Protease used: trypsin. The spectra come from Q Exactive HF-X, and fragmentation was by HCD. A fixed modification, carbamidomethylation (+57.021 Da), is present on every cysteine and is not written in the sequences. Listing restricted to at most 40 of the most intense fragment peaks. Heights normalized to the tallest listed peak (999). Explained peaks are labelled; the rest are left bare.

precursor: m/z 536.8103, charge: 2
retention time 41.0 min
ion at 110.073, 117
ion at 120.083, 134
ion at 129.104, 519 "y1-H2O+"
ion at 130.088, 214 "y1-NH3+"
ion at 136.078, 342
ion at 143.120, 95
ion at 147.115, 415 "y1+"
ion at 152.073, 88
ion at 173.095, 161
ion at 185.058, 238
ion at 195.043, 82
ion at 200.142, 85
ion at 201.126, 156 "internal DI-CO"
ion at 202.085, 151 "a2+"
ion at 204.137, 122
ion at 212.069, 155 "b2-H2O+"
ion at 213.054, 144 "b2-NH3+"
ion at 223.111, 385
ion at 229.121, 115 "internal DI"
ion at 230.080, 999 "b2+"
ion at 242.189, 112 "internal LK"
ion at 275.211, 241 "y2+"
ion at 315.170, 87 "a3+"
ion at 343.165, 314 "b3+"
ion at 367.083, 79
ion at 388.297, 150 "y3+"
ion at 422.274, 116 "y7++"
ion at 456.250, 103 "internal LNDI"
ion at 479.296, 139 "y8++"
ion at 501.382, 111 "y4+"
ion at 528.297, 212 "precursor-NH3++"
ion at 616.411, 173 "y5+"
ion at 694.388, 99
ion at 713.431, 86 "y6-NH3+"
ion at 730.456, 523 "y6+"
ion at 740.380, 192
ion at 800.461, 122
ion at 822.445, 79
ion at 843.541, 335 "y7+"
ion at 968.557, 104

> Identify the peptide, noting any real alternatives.
1) DNLNDILKK - almost certain

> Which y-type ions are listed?
y1, y2, y3, y4, y5, y6, y7 and y8.

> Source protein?
Asp23/Gls24 family envelope stress response protein (CKN69_10820, A0A2R8A0N3, Carnobacterium divergens), residues 44 to 52; it is shared, with other genes numbering 1.

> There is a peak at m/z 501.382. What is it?
Assignment for m/z 501.382: y4+, i.e. the last 4 residues (ILKK), charge 1+.